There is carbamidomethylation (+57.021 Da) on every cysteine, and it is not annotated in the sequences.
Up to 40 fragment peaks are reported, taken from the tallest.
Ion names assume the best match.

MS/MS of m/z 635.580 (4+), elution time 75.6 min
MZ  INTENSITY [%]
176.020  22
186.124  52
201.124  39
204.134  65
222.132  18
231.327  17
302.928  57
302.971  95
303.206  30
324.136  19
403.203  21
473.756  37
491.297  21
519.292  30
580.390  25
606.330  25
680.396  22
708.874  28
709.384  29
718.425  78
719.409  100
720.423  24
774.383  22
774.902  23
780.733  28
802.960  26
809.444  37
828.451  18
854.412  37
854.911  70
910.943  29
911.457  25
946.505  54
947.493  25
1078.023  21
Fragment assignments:
204.134  y2 +GK
303.206  y3 +V
680.396  y6 +IYT
809.444  y7 +E
946.505  y8 +H
473.756  y8^2
708.874  y12^2
774.383  y13^2 +M
854.412  y14^2 +C
910.943  y15^2 +I
201.124  b2 +SL
606.330  b6
719.409  b7 +I
186.124  y2-H2O
854.911  y14^2 13C
Sequence: SLGKYGIICMEDLIHEIYTVGK
How sure: 99%
Could also be: none found
Elemental formula: C114H183N27O34S2 | Matched intensity: 51% | Cleavages seen: 11 of 21 | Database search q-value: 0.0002 | Protein: Large ribosomal subunit protein uL30 (RPL7, P18124) | Taxon: Homo sapiens | Measured neutral mass: 2538.291 Da | Residues the ladder does not order: S1-L2, G3-G6, E11-I14, I17-T19, G21-K22

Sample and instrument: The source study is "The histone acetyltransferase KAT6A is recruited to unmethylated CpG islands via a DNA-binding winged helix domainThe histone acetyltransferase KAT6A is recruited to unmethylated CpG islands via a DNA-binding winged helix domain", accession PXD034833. The sample was obtained from Homo sapiens. The sample: strain: HEK293; material: cells; extract: FLAG immunoprecipitation. The proteins were cleaved with trypsin. Fragment spectra were generated by HCD and measured on Q Exactive HF.